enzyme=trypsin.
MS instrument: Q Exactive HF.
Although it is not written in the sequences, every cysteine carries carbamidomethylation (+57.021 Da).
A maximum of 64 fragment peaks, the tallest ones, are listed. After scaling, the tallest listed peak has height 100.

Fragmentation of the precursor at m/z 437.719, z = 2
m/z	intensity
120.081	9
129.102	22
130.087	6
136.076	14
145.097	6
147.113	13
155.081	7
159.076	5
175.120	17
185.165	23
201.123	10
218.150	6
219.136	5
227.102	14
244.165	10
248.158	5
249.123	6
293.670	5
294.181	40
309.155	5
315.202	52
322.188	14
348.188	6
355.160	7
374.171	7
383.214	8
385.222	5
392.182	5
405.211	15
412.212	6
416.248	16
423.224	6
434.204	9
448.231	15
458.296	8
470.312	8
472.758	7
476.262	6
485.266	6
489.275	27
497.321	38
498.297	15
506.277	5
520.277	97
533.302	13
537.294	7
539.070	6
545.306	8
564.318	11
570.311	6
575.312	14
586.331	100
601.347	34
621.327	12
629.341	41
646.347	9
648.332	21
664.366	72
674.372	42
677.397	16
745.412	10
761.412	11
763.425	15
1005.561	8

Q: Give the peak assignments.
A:
  147.113 y1 +K
  294.181 y2 +F
  423.224 y3 +E
  520.277 y4 +P
  621.327 y5 +T
  355.160 b4
  129.102 y1-H2O
  130.087 y1-NH3
  405.211 y3-H2O
  434.204 b5-H2O
  155.081 a2
  374.171 int(PEF)
  120.081 Imm-F

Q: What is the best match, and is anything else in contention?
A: [Gln->pyro-Glu]-QAATPEFK (confidence 99%)

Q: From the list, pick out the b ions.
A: b4.

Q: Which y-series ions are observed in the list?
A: y1, y2, y3, y4 and y5.

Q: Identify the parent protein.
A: Serine hydroxymethyltransferase (shmt, Q8W4V3), residues 353 to 360.

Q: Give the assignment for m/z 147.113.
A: The ion at m/z 147.113 is y1, corresponding to the last residue (K), charge 1+.